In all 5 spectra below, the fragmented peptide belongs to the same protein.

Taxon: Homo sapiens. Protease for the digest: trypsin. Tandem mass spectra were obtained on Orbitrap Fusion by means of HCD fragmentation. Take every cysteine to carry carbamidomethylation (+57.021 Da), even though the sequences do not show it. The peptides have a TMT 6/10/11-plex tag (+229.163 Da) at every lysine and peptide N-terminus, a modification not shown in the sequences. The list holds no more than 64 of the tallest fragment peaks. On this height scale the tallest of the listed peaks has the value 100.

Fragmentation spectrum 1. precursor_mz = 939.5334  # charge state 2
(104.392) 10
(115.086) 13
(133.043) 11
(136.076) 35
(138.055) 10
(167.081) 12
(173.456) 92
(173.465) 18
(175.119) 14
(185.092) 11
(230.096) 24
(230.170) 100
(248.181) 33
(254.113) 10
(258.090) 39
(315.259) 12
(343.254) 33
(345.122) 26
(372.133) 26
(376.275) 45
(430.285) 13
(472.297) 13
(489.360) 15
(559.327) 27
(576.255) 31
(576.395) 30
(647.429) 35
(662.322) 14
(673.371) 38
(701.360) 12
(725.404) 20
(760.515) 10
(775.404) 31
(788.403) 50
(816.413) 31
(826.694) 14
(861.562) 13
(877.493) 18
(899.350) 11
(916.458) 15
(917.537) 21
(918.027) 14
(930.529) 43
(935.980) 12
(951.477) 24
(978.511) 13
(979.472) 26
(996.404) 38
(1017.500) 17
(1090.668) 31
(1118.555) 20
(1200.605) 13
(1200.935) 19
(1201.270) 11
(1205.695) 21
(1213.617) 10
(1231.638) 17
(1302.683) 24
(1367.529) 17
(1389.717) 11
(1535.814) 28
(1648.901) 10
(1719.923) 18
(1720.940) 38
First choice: LSQDDQTTIASLK (secure)
Interpreted peaks: {"tag ion": 230.170, "a1": 315.259, "b1": 343.254, "y1": 376.275, "b2": 430.285, "y2": 489.360, "y3": 576.395, "y4": 647.429, "b4": 673.371, "y5": 760.515, "b5": 788.403, "y6": 861.562, "b6": 916.458, "p-H2O++": 930.529, "b7": 1017.500, "y8": 1090.668, "b8": 1118.555, "y9": 1205.695, "b9-H2O": 1213.617, "b9": 1231.638, "b10": 1302.683, "b11": 1389.717, "y12": 1535.814}

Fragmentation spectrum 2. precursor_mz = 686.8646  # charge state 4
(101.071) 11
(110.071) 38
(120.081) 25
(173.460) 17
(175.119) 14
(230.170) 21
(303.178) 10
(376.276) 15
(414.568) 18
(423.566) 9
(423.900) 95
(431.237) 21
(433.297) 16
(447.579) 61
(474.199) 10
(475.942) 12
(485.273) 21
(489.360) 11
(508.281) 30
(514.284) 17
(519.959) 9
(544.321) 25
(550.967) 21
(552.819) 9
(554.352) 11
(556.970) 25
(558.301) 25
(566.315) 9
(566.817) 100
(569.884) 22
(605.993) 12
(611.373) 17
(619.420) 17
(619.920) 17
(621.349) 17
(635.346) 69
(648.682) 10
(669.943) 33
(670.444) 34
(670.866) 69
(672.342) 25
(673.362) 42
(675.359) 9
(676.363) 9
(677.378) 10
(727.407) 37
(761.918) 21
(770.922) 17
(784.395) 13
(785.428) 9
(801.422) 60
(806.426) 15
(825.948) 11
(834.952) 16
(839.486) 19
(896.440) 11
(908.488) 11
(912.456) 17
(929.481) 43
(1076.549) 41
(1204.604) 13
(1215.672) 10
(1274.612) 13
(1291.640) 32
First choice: SKEEAEHAISQFQQEIQQR (secure)
Interpreted peaks: {"imm(Q)": 101.071, "imm(H)": 110.071, "imm(F)": 120.081, "y1": 175.119, "tag ion": 230.170, "y2": 303.178, "b7+++": 423.900, "y3": 431.237, "b8+++": 447.579, "b9+++": 485.273, "b10+++": 514.284, "y4": 544.321, "b11+++": 556.970, "b6-NH3++": 558.301, "b6++": 566.817, "b12+++": 605.993, "b7++": 635.346, "b13+++": 648.682, "b8++": 670.866, "y5": 673.362, "b9++": 727.407, "b10-H2O++": 761.918, "b10++": 770.922, "y6-NH3": 784.395, "y6": 801.422, "b11-H2O++": 825.948, "b11++": 834.952, "b12++": 908.488, "y7-NH3": 912.456, "y7": 929.481, "y8": 1076.549, "y9": 1204.604, "y10-NH3": 1274.612, "y10": 1291.640}

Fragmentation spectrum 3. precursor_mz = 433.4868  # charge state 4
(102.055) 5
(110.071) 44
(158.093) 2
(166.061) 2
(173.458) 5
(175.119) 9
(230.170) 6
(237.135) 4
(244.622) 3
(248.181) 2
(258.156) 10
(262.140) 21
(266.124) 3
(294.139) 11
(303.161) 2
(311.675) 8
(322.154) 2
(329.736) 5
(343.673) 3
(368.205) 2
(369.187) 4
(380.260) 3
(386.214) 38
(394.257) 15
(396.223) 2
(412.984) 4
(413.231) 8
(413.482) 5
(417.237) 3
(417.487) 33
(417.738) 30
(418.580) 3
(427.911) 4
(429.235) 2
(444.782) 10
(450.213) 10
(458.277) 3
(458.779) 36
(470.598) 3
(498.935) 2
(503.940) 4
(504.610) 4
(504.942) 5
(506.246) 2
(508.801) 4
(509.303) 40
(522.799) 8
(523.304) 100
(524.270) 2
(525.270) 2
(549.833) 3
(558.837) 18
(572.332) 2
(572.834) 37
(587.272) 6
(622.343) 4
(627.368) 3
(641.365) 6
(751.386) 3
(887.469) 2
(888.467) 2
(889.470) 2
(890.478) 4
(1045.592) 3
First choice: AKEEEVHQM[Oxidation]R (secure)
Interpreted peaks: {"imm(E)": 102.055, "imm(H)": 110.071, "y1-NH3": 158.093, "y1": 175.119, "tag ion": 230.170, "int. VH": 237.135, "y2-CH4SO": 258.156, "y4-CH4SO++": 262.140, "int. HQ": 266.124, "y4++": 294.139, "y5-CH4SO++": 311.675, "y2": 322.154, "b2++": 329.736, "y5++": 343.673, "y3-CH4SO": 386.214, "b3++": 394.257, "p-CH4SO++++": 417.487, "p-CH4SO++++ isotope": 417.738, "b7+++": 427.911, "p-NH3++++": 429.235, "y3": 450.213, "b4++": 458.779, "b8+++": 470.598, "b5++": 523.304, "b6++": 572.834, "y4": 587.272, "y5-CH4SO": 622.343, "b7++": 641.365, "y6-CH4SO": 751.386, "b5": 1045.592}

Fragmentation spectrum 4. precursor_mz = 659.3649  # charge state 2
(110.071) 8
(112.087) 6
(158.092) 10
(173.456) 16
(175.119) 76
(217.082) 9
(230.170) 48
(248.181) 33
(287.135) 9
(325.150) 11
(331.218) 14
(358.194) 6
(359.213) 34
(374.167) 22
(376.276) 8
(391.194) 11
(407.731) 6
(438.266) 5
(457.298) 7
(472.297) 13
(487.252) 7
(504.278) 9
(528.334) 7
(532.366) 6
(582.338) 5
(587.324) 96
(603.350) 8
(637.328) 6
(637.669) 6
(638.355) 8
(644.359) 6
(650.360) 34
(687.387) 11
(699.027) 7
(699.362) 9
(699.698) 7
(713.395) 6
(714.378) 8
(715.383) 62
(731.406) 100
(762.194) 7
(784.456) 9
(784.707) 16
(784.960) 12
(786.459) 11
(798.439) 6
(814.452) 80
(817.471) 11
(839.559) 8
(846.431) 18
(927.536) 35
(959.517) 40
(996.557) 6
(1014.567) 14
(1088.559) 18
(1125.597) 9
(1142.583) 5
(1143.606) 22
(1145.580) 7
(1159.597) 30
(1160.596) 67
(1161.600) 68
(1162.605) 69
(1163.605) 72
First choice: ELDQVISER (secure)
Interpreted peaks: {"imm(R-NH3)": 112.087, "y1-NH3": 158.092, "y1": 175.119, "int. SE": 217.082, "tag ion": 230.170, "y2-NH3": 287.135, "a1": 331.218, "b1": 359.213, "y3-NH3": 374.167, "y3": 391.194, "b2": 472.297, "y4-NH3": 487.252, "y4": 504.278, "b3": 587.324, "y5": 603.350, "p-H2O++": 650.360, "a4": 687.387, "y6-H2O": 713.395, "y6-NH3": 714.378, "b4": 715.383, "y6": 731.406, "a5": 786.459, "b5": 814.452, "y7": 846.431, "b6": 927.536, "y8": 959.517, "b7-H2O": 996.557, "b7": 1014.567, "b8-H2O": 1125.597, "b8": 1143.606}

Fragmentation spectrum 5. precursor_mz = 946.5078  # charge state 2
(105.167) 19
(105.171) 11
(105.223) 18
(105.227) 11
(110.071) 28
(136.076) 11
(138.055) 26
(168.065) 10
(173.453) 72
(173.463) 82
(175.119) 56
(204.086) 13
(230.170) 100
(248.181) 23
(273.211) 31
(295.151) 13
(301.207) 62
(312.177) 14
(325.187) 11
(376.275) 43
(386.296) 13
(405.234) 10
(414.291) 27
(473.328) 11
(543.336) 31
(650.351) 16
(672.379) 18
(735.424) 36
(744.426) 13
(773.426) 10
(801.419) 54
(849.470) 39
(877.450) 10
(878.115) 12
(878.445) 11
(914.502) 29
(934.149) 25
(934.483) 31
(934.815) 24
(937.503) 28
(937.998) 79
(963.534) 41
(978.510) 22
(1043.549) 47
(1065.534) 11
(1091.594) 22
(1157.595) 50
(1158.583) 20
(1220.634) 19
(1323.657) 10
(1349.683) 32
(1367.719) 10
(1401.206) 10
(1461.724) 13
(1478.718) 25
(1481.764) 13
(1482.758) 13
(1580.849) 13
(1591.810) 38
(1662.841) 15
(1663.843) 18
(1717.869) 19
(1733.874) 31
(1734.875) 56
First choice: ALEEELENPLNVHR (secure)
Interpreted peaks: {"imm(H)": 110.071, "y1": 175.119, "tag ion": 230.170, "a1": 273.211, "y2-NH3": 295.151, "b1": 301.207, "y2": 312.177, "int. NPL": 325.187, "a2": 386.296, "b2": 414.291, "b3": 543.336, "b4": 672.379, "y6": 735.424, "a5": 773.426, "b5": 801.419, "y7": 849.470, "b6": 914.502, "p-H2O++": 937.503, "p-NH3++": 937.998, "y8": 978.510, "b7": 1043.549, "y9": 1091.594, "b8": 1157.595, "y10": 1220.634, "y11": 1349.683, "b10": 1367.719, "y12": 1478.718, "b11": 1481.764, "b11 isotope": 1482.758, "b12": 1580.849, "y13": 1591.810, "b13": 1717.869}

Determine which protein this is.
Cilia- and flagella-associated protein 58 (CFAP58, Q5T655).

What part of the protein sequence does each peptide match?
LSQDDQTTIASLK (84-96), SKEEAEHAISQFQQEIQQR (189-207), AKEEEVHQMR (311-320), ELDQVISER (602-610), ALEEELENPLNVHR (699-712).

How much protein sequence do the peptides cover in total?
They cover 65 of 872 residues (7%).